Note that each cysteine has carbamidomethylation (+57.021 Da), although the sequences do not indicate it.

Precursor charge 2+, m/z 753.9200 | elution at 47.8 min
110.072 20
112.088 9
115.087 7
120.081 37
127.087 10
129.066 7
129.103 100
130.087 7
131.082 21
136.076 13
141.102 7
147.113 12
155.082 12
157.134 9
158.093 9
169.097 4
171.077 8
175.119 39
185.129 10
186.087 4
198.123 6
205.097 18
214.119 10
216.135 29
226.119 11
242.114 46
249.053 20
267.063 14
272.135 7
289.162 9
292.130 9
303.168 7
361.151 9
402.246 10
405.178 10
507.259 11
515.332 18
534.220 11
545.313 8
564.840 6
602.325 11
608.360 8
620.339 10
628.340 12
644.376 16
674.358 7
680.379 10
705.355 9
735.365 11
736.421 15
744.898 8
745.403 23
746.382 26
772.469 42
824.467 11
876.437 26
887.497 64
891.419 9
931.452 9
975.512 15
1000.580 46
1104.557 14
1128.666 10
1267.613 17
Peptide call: FGSSKIDKELINR
Conf.: 99%
Modified residues: none
Calculated mass: 1505.8202 Da
Error: +3.5 ppm
Share of listed intensity explained: 46%
Cleavages seen: 12 of 12
Taxon: Homo sapiens
Observed mass: 1505.825 Da
Order taken from the database: none
Peaks accounted for:
110.072 20 unknown
112.088 9 immonium R-NH3
115.087 7 unknown
120.081 37 immonium F
127.087 10 unknown
129.066 7 unknown
129.103 100 unknown
130.087 7 unknown
131.082 21 unknown
136.076 13 unknown
141.102 7 unknown
147.113 12 unknown
155.082 12 unknown
157.134 9 unknown
158.093 9 y1-NH3+
169.097 4 unknown
171.077 8 unknown
175.119 39 y1+
185.129 10 unknown
186.087 4 unknown
198.123 6 internal-SK-H2O
205.097 18 b2+
214.119 10 unknown
216.135 29 internal-SK
226.119 11 unknown
242.114 46 unknown
249.053 20 unknown
267.063 14 unknown
272.135 7 y2-NH3+
289.162 9 y2+
292.130 9 b3+
303.168 7 internal-SSK
361.151 9 b4-H2O+
402.246 10 y3+
405.178 10 unknown
507.259 11 b5+
515.332 18 y4+
534.220 11 unknown
545.313 8 unknown
564.840 6 y9++
602.325 11 b6-H2O+
608.360 8 y10++
620.339 10 b6+
628.340 12 unknown
644.376 16 y5+
674.358 7 unknown
680.379 10 y12++
705.355 9 unknown
735.365 11 b7+
736.421 15 unknown
744.898 8 unknown
745.403 23 precursor-NH3++
746.382 26 unknown
772.469 42 y6+
824.467 11 unknown
876.437 26 unknown
887.497 64 y7+
891.419 9 unknown
931.452 9 unknown
975.512 15 unknown
1000.580 46 y8+
1104.557 14 unknown
1128.666 10 y9+
1267.613 17 unknown

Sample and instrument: The sample under study is from Homo sapiens. The sample: material: colon mucosa biopsy (sigmoid); clinical group: ulcerative colitis (non-inflamed tissue); method: nanoLC C18, Q Exactive Plus, positive DDA, label-free. Protease: trypsin. Fragmentation was done with HCD.